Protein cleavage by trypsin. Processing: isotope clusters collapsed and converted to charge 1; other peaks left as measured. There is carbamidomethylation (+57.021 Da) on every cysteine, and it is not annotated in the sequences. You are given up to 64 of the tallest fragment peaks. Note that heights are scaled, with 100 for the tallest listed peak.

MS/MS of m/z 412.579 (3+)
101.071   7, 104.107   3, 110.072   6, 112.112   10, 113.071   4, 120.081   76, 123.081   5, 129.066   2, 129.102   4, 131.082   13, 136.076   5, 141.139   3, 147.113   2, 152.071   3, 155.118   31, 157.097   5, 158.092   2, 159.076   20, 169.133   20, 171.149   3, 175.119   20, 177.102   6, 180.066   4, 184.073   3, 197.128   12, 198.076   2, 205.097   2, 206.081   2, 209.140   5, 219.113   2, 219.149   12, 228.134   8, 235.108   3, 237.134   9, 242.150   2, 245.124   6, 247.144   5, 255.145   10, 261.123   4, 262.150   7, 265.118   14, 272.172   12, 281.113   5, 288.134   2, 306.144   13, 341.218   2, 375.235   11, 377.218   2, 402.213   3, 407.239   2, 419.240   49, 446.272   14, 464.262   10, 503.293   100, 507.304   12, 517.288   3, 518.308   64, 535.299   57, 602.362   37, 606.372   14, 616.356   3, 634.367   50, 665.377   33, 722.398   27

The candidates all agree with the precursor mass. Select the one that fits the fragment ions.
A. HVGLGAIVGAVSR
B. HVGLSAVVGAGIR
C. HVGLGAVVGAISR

C fits best. Count of matched b and y ions: 6 for A, 3 for B and 11 for C.

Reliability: 99%
Fragment assignments: imm. H 110.072 | y1-NH3 158.092 | y1 175.119 | a2 209.140 | internal GLG 228.134 | b2 237.134 | internal LGA 242.150 | y2-NH3 245.124 | y2 262.150 | internal LGAV 341.218 | y3 375.235 | b4 407.239 | y4 446.272 | b5 464.262 | y5 503.293 | a6 507.304 | b6-H2O 517.288 | b6 535.299 | y6 602.362 | a7 606.372 | b7-H2O 616.356 | b7 634.367